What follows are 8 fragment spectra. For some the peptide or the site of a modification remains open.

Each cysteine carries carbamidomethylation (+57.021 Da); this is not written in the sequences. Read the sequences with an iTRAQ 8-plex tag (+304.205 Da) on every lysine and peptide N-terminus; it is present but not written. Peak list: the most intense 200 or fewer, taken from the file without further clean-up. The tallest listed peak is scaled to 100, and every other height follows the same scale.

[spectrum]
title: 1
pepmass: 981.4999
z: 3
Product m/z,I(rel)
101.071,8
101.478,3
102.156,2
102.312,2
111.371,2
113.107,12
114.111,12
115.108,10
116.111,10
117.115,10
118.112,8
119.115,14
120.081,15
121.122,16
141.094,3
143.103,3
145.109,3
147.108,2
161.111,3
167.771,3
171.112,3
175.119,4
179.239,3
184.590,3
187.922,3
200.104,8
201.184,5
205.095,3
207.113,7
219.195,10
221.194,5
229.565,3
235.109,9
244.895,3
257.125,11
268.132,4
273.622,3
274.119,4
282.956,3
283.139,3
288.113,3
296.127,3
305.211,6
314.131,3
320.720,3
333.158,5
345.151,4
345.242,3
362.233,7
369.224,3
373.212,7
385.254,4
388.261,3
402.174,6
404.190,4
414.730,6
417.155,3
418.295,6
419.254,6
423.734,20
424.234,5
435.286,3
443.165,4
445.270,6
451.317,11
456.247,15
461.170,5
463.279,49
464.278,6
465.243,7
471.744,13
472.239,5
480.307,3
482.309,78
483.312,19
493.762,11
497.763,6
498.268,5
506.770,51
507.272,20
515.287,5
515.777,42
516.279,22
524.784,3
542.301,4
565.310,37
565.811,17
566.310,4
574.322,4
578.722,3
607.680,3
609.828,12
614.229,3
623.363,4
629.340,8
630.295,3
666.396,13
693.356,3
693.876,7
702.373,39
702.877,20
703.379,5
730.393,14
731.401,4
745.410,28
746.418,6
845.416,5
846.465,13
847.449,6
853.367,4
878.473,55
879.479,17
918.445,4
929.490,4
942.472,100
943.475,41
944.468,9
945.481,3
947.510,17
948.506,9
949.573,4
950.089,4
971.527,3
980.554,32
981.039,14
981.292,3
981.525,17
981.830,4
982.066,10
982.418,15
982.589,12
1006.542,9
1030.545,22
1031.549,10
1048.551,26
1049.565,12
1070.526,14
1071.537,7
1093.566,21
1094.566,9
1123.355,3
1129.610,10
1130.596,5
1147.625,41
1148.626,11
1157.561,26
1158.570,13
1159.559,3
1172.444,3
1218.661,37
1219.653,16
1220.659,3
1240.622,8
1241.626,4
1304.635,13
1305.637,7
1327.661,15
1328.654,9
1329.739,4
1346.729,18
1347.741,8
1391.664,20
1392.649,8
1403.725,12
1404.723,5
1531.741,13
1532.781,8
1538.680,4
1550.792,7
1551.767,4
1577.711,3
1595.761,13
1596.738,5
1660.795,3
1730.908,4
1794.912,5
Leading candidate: GTPGQTTTVAQGFSFSQPDTM[+15.9949]PPRL at M+1
Chance of being right: 0.99
Assigned peaks: 101.071: imm Q | 113.107: reporter | 114.111: reporter | 115.108: reporter | 116.111: reporter | 117.115: reporter | 118.112: reporter | 119.115: reporter | 121.122: reporter | 171.112: int VA | 200.104: int AQ | 205.095: int GF | 207.113: int FS-CO | 235.109: int FS | 257.125: int AQG | 283.139: int PGQ | 305.211: whole tag | 333.158: int QGF | 362.233: b1 | 385.254: y3 | 404.190: int AQGF | 435.286: a2 | 445.270: b2-H2O | 461.170: int PDTM[+15.9949] | 463.279: b2 | 464.278: b2 M+1 | 471.744: y8++ | 482.309: y4 | 483.312: y4 M+1 | 629.340: y5 | 666.396: y6-CH4SO | 730.393: y6 | 731.401: y6 M+1 | 745.410: b5 | 746.418: b5 M+1 | 845.416: y7 | 846.465: b6 | 878.473: y8-CH4SO | 879.479: y8-CH4SO M+1 | 929.490: b7-H2O | 942.472: y8 | 943.475: y8 M+1 | 947.510: b7 | 948.506: b7 M+1 | 1030.545: b8-H2O | 1031.549: b8-H2O M+1 | 1048.551: b8 | 1070.526: y9 | 1071.537: y9 M+1 | 1093.566: y10-CH4SO | 1094.566: y10-CH4SO M+1 | 1129.610: b9-H2O | 1130.596: b9-NH3 | 1147.625: b9 | 1148.626: b9 M+1 | 1157.561: y10 | 1158.570: y10 M+1 | 1218.661: b10 | 1304.635: y11 | 1305.637: y11 M+1 | 1327.661: y12-CH4SO | 1328.654: y12-CH4SO M+1 | 1346.729: b11 | 1347.741: b11 M+1 | 1391.664: y12 | 1403.725: b12 | 1404.723: b12 M+1 | 1532.781: b13-H2O | 1550.792: b13 | 1577.711: y14-H2O | 1595.761: y14

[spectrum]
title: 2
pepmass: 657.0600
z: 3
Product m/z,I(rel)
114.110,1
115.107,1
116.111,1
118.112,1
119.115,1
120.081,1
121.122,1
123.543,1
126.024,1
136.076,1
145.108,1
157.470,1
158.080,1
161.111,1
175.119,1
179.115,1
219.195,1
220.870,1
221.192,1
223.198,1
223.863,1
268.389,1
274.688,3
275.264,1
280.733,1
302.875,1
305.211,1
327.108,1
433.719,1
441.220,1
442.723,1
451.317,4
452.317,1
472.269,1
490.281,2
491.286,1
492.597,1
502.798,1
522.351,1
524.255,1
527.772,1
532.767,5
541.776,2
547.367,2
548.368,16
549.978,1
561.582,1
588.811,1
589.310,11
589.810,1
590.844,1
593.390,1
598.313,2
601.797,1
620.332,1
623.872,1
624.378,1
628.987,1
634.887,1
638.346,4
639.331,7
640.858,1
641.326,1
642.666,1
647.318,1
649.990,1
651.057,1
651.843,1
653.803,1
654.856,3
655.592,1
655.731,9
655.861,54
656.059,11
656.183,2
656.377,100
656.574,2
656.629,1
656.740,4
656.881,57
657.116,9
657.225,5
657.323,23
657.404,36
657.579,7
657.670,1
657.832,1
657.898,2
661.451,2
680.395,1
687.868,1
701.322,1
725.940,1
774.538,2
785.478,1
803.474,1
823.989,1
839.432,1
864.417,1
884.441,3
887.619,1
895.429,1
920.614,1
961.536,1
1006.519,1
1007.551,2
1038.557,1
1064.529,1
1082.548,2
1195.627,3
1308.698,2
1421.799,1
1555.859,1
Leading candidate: not identified

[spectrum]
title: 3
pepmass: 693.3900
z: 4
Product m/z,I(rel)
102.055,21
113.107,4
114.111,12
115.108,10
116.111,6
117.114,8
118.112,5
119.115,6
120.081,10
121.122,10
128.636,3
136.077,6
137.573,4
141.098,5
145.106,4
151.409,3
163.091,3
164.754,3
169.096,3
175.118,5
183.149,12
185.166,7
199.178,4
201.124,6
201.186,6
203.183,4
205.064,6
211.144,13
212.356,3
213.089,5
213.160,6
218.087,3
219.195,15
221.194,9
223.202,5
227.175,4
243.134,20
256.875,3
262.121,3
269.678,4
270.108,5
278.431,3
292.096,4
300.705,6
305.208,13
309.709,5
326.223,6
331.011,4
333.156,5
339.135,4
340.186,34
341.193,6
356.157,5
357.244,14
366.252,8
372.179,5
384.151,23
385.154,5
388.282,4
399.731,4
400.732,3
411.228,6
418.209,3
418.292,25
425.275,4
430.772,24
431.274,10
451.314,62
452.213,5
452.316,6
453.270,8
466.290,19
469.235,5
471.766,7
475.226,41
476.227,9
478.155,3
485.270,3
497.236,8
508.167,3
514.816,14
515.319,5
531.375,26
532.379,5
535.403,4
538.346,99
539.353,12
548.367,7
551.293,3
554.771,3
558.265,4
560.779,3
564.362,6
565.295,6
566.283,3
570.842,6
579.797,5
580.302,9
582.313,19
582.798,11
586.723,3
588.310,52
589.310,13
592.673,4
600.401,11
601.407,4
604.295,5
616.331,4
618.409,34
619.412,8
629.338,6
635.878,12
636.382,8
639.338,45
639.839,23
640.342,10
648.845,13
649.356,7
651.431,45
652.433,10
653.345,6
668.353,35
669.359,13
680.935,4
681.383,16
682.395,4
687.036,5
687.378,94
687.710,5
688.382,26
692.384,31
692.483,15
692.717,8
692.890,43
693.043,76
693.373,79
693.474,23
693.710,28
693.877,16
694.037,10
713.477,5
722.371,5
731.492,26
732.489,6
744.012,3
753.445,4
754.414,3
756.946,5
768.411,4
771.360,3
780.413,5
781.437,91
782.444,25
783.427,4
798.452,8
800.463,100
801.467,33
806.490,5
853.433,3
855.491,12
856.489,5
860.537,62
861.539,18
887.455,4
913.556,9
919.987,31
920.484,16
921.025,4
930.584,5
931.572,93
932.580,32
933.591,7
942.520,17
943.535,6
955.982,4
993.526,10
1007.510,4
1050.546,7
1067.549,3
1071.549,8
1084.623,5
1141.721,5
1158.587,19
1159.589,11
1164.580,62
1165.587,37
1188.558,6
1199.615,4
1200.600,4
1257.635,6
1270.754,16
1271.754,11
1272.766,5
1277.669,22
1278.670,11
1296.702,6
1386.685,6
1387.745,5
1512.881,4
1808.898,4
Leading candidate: LLSLEAPLEIEVSESGM[+15.9949]LSK at M+1
Chance of being right: 0.99
Assigned peaks: 102.055: imm E | 113.107: reporter | 114.111: reporter | 115.108: reporter | 116.111: reporter | 117.114: reporter | 118.112: reporter | 119.115: reporter | 121.122: reporter | 169.096: int AP | 183.149: int PL-CO | 201.124: int LS | 205.064: int GM[+15.9949] | 211.144: int PL | 243.134: int LE | 269.678: y2++ | 292.096: int SGM[+15.9949] | 326.223: y3++ | 340.186: int PLE | 341.193: int PLE M+1 | 399.731: y4++ | 418.292: b1 | 451.314: y1 | 452.316: y1 M+1 | 453.270: int PLEI | 471.766: y6++ | 531.375: b2 | 532.379: b2 M+1 | 538.346: y2 | 539.353: y2 M+1 | 579.797: y8++ | 580.302: y8++ M+1 | 582.313: int PLEIE | 600.401: b3-H2O | 601.407: b3-H2O M+1 | 618.409: b3 | 619.412: b3 M+1 | 629.338: y9++ | 651.431: y3 | 652.433: y3 M+1 | 681.383: int PLEIEV | 713.477: b4-H2O | 731.492: b4 | 732.489: b4 M+1 | 781.437: y4-NH3 | 782.444: y4-NH3 M+1 | 798.452: y4 | 855.491: y5 | 856.489: y5 M+1 | 860.537: b5 | 861.539: b5 M+1 | 913.556: b6-H2O | 919.987: y14++ | 920.484: y14++ M+1 | 931.572: b6 | 932.580: b6 M+1 | 933.591: b6 M+2 | 942.520: y6 | 1067.549: y17-H2O++ | 1071.549: y7 | 1141.721: b8 | 1158.587: y8 | 1159.589: y8 M+1 | 1257.635: y9 | 1270.754: b9 | 1271.754: b9 M+1 | 1272.766: b9 M+2 | 1386.685: y10 | 1512.881: b11

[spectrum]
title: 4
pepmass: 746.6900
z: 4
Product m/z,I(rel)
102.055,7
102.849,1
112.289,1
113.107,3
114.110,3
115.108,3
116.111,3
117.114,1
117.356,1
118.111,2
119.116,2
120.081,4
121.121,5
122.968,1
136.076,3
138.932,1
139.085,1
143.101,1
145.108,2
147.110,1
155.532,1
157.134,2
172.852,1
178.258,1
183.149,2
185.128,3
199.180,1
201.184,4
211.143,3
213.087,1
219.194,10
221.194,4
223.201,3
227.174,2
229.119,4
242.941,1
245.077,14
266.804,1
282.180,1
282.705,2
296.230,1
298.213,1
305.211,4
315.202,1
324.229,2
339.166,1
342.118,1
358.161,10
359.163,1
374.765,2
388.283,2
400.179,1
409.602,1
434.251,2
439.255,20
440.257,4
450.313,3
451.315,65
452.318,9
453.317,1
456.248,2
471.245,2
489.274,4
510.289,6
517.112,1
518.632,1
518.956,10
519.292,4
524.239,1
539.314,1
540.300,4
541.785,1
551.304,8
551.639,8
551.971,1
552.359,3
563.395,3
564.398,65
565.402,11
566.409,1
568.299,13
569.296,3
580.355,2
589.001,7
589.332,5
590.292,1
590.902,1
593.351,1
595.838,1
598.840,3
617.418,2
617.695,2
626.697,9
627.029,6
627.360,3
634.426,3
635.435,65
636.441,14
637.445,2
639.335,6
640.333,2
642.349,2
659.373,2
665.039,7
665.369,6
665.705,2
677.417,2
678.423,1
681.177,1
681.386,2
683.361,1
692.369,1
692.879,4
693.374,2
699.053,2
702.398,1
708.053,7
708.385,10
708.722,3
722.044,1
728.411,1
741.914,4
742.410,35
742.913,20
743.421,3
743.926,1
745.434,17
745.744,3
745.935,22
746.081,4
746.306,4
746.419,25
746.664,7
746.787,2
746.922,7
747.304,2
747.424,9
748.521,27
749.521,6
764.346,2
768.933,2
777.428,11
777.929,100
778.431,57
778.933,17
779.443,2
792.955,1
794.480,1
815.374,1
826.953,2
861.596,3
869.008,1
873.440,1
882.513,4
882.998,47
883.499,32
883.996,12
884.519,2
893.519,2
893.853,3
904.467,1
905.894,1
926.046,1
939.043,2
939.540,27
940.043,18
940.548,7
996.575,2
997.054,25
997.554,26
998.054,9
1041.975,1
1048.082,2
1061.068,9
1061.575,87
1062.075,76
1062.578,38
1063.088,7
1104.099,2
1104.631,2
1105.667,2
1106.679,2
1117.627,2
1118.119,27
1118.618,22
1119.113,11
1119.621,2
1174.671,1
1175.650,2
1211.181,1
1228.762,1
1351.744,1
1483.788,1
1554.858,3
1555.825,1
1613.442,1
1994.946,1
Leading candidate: ESGADKSTVAPLIDELLALK at M+1
Chance of being right: 0.99
Assigned peaks: 102.055: imm E | 113.107: reporter | 114.110: reporter | 115.108: reporter | 116.111: reporter | 117.114: reporter | 118.111: reporter | 119.116: reporter | 121.121: reporter | 157.134: int LA-CO | 183.149: int PL-CO | 185.128: int LA | 199.180: int LI-CO | 211.143: int PL | 227.174: int LI | 229.119: int ID | 245.077: int DE | 282.180: int APL | 282.705: y2++ | 298.213: int LLA | 305.211: whole tag | 324.229: int PLI | 358.161: int IDE | 359.163: int IDE M+1 | 374.765: y4++ | 434.251: b1 | 439.255: int PLID | 440.257: int PLID M+1 | 451.315: y1 | 452.318: y1 M+1 | 453.317: y1 M+2 | 471.245: int LIDE | 564.398: y2 | 565.402: y2 M+1 | 566.409: y2 M+2 | 568.299: int PLIDE | 598.840: b6++ | 635.435: y3 | 636.441: y3 M+1 | 637.445: y3 M+2 | 642.349: b7++ | 692.879: b8++ | 742.410: b9++ | 742.913: b9++ M+1 | 743.421: b9++ M+2 | 743.926: b9++ M+3 | 748.521: y4 | 749.521: y4 M+1 | 768.933: b10-H2O++ | 777.929: b10++ | 778.431: b10++ M+1 | 778.933: b10++ M+2 | 861.596: y5 | 882.998: b12++ | 883.499: b12++ M+1 | 883.996: b12++ M+2 | 939.540: b13++ | 940.043: b13++ M+1 | 940.548: b13++ M+2 | 997.054: b14++ | 997.554: b14++ M+1 | 998.054: b14++ M+2 | 1061.575: b15++ | 1062.075: b15++ M+1 | 1062.578: b15++ M+2 | 1063.088: b15++ M+3 | 1105.667: y7 | 1106.679: y7 M+1 | 1118.119: b16++ | 1118.618: b16++ M+1 | 1119.113: b16++ M+2 | 1119.621: b16++ M+3 | 1174.671: b17++ | 1483.788: b9 | 1554.858: b10

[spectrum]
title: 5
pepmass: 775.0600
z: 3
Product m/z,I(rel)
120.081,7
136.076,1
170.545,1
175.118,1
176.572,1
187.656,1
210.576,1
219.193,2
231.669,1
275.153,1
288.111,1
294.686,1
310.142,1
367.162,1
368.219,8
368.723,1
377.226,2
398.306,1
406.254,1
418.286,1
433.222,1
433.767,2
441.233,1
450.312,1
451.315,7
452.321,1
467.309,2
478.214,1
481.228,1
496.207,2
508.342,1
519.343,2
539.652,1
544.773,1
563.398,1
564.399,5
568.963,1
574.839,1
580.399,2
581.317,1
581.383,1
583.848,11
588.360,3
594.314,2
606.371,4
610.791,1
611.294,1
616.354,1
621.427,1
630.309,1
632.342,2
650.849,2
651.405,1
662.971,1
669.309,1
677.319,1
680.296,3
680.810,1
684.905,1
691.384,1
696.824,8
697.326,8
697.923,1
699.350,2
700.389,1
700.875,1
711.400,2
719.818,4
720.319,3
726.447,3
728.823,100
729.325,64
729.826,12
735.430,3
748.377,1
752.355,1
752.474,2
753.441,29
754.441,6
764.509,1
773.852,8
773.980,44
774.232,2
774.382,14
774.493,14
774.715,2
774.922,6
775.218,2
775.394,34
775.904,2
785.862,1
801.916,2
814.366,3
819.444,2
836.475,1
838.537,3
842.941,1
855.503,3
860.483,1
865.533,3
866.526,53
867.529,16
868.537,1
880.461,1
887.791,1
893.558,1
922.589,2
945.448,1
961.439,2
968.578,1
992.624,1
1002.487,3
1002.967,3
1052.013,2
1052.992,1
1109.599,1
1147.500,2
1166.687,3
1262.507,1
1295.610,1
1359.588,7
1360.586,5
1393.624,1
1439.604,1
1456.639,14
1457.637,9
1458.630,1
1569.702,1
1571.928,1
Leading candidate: TISFIPPDGEFDLM[+15.9949]TYR at M+1
Chance of being right: 0.99
Assigned peaks: 136.076: imm Y | 175.118: y1 | 367.162: int PPDG | 406.254: b1 | 481.228: y7++ | 519.343: b2 | 588.360: b3-H2O | 606.371: b3 | 680.296: y11++ | 696.824: y12-CH4SO++ | 697.326: y12-CH4SO++ M+1 | 699.350: y5 | 719.818: y12-H2O++ | 720.319: y12-H2O++ M+1 | 728.823: y12++ | 729.325: y12++ M+1 | 729.826: y12++ M+2 | 735.430: b4-H2O | 753.441: b4 | 754.441: b4 M+1 | 814.366: y6 | 838.537: a5 | 866.526: b5 | 867.529: b5 M+1 | 868.537: b5 M+2 | 961.439: y7 | 1147.500: y9 | 1359.588: y11 | 1360.586: y11 M+1 | 1439.604: y12-NH3 | 1456.639: y12 | 1457.637: y12 M+1 | 1458.630: y12 M+2 | 1569.702: y13

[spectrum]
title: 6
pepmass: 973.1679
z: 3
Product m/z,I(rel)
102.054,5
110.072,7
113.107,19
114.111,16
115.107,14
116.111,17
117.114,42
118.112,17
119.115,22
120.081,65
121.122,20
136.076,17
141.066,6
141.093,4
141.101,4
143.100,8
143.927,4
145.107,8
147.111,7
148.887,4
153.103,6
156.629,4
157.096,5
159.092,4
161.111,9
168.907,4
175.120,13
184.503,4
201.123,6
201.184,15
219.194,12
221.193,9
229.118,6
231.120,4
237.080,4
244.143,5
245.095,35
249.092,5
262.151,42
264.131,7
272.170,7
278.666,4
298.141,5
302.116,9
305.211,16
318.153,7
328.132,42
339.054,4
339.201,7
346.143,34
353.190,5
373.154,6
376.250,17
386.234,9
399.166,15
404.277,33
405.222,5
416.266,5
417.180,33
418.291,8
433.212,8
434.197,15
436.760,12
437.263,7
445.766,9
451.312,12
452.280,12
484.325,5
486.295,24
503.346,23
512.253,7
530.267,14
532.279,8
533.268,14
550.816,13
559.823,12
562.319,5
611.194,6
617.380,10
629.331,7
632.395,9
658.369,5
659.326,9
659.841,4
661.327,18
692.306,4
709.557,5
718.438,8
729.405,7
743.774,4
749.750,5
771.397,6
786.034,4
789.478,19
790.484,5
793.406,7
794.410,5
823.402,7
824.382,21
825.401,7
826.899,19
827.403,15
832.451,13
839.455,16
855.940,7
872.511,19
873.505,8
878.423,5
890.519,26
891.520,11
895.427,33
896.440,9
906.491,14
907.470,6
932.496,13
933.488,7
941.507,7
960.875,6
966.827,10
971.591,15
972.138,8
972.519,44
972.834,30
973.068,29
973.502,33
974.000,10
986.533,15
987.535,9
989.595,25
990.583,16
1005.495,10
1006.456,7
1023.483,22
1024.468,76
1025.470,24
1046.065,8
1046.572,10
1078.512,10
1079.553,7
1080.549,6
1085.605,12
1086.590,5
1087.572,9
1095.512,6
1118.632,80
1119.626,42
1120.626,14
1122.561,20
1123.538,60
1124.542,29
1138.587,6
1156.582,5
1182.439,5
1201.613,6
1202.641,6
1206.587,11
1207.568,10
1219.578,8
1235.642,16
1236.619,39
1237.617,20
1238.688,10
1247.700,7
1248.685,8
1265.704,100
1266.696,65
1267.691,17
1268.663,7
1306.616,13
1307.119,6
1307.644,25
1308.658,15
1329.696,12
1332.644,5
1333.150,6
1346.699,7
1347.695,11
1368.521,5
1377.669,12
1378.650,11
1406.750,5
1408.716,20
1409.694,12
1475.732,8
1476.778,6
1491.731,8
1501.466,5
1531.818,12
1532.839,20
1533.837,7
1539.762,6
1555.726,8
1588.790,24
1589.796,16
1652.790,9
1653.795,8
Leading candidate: VVNTATVEFPM[+15.9949]TALVEAYQVGN[+0.9840]SR
Chance of being right: 0.90
Assigned peaks: 102.054: imm E | 113.107: reporter | 114.111: reporter | 115.107: reporter | 116.111: reporter | 117.114: reporter | 118.112: reporter | 119.115: reporter | 121.122: reporter | 136.076: imm Y | 157.096: int VG | 175.120: y1 | 201.123: int TV | 229.118: int VE | 244.143: y2-H2O | 245.095: int PM[+15.9949] | 249.092: int M[+15.9949]T | 262.151: y2 | 305.211: whole tag | 328.132: int PM[+15.9949]T-H2O | 346.143: int PM[+15.9949]T | 404.277: b1 | 417.180: y4-NH3 | 433.212: int M[+15.9949]TAL | 434.197: y4 | 503.346: b2 | 530.267: int PM[+15.9949]TAL | 533.268: y5 | 617.380: b3 | 629.331: int PM[+15.9949]TALV | 661.327: y6 | 718.438: b4 | 789.478: b5 | 790.484: b5 M+1 | 824.382: y7 | 826.899: y15++ | 827.403: y15++ M+1 | 872.511: b6-H2O | 890.519: b6 | 891.520: b6 M+1 | 895.427: y8 | 989.595: b7 | 1005.495: y18-H2O++ | 1006.456: y9-H2O | 1024.468: y9 | 1025.470: y9 M+1 | 1118.632: b8 | 1119.626: b8 M+1 | 1120.626: b8 M+2 | 1123.538: y10 | 1124.542: y10 M+1 | 1219.578: y11-NH3 | 1236.619: y11 | 1237.617: y11 M+1 | 1247.700: b9-H2O | 1248.685: b9-NH3 | 1265.704: b9 | 1307.644: y12 | 1308.658: y12 M+1 | 1408.716: y13 | 1491.731: y14-CH4SO | 1555.726: y14 | 1588.790: y15-CH4SO | 1589.796: y15-CH4SO M+1 | 1652.790: y15 | 1653.795: y15 M+1

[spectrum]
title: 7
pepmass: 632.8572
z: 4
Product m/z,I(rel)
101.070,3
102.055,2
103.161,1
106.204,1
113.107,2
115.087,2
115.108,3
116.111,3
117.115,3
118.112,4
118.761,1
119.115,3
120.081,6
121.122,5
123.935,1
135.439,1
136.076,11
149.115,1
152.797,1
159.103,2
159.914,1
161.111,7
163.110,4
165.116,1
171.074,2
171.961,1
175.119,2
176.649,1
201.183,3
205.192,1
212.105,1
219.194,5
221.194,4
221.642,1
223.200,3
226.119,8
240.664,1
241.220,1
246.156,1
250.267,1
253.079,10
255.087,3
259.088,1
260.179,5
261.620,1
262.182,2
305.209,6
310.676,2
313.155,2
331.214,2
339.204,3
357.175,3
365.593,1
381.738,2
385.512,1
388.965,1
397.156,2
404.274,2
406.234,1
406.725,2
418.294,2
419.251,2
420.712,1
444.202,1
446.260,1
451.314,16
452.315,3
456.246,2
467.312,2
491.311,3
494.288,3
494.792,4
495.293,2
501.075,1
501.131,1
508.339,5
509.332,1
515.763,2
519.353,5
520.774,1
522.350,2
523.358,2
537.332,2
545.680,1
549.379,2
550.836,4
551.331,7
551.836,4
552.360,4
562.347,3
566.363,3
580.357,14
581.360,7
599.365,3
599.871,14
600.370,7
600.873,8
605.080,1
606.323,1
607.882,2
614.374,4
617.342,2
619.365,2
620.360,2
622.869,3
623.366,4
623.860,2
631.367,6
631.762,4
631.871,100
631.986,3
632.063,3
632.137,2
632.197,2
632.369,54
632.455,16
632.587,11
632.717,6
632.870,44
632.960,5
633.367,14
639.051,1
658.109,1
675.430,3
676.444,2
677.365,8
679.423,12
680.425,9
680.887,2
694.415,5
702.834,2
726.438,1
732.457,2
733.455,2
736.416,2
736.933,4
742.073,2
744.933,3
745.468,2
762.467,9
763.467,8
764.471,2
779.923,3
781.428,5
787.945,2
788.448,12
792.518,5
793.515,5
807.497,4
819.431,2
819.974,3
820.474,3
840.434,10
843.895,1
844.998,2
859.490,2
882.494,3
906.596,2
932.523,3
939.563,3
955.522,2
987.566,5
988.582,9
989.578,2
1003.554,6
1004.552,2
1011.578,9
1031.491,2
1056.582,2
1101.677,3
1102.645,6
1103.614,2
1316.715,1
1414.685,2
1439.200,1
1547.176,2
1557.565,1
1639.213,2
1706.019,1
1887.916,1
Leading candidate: SVEGYISKFQN[+0.9840]NTK
Chance of being right: 0.50
Other contenders: SVEGYISKFQNN[+0.9840]TK (prob. 0.40)
The doubt is over which residue is modified.
Assigned peaks (top candidate): 101.070: imm Q | 102.055: imm E | 113.107: reporter | 115.108: reporter | 116.111: reporter | 117.115: reporter | 118.112: reporter | 119.115: reporter | 121.122: reporter | 136.076: imm Y | 305.209: whole tag | 451.314: y1 | 452.315: y1 M+1 | 491.311: b2 | 552.360: y2 | 620.360: b3 | 677.365: b4 | 736.416: y7-NH3++ | 736.933: b8++ | 744.933: y7++ | 779.923: y8-NH3++ | 781.428: y4 | 788.448: y8++ | 840.434: b5 | 844.998: y9++ | 1056.582: y6

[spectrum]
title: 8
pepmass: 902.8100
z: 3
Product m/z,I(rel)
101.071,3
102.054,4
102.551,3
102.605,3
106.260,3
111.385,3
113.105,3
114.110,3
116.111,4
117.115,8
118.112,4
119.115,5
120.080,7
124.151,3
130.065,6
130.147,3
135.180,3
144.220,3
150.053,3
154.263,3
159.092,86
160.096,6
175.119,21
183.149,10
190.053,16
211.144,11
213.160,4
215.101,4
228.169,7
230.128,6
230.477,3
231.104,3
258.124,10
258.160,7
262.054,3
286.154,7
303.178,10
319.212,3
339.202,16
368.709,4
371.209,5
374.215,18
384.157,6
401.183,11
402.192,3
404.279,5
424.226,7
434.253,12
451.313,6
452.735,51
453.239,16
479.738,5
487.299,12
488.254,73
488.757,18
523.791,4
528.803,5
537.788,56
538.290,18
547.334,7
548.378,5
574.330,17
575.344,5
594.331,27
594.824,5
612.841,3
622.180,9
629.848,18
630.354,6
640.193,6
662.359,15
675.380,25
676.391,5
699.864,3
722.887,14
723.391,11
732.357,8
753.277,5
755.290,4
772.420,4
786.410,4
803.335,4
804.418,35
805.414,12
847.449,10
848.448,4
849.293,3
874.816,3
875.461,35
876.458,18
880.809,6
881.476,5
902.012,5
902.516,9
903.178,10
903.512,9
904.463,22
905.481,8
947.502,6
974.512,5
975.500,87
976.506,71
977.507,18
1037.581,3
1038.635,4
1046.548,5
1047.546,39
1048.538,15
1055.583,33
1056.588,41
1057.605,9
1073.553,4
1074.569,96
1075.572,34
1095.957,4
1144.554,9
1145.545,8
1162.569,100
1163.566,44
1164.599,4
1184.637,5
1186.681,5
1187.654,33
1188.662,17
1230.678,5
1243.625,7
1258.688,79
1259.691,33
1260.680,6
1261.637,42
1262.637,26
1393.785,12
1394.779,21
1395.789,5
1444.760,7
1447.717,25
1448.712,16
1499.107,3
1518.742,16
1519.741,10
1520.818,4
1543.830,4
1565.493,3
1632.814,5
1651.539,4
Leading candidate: ELDGQGAVLAWVDATAETSLAQR at M+1
Chance of being right: 0.99
Assigned peaks: 101.071: imm Q | 102.054: imm E | 113.105: reporter | 114.110: reporter | 116.111: reporter | 117.115: reporter | 118.112: reporter | 119.115: reporter | 159.092: imm W | 160.096: imm W M+1 | 175.119: y1 | 213.160: int VL | 215.101: int VD | 230.128: int AW-CO | 258.124: int AW | 286.154: y2-NH3 | 303.178: y2 | 371.209: int LAW | 374.215: y3 | 401.183: int WVD | 434.253: b1 | 487.299: y4 | 547.334: b2 | 574.330: y5 | 662.359: b3 | 675.380: y6 | 786.410: y7-H2O | 804.418: y7 | 805.414: y7 M+1 | 847.449: b5 | 848.448: b5 M+1 | 875.461: y8 | 876.458: y8 M+1 | 904.463: b6 | 947.502: a7 | 975.500: b7 | 976.506: b7 M+1 | 977.507: b7 M+2 | 1047.546: y10 | 1074.569: b8 | 1075.572: b8 M+1 | 1144.554: y11-H2O | 1162.569: y11 | 1163.566: y11 M+1 | 1187.654: b9 | 1188.662: b9 M+1 | 1243.625: y12-H2O | 1258.688: b10 | 1259.691: b10 M+1 | 1261.637: y12 | 1262.637: y12 M+1 | 1444.760: b11 | 1447.717: y13 | 1448.712: y13 M+1 | 1518.742: y14 | 1519.741: y14 M+1 | 1543.830: b12

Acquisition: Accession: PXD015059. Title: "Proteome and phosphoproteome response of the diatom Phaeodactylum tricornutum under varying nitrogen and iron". The biological material was derived from Phaeodactylum tricornutum. Protein digestion was performed with trypsin. Instrument used: LTQ Orbitrap Velos.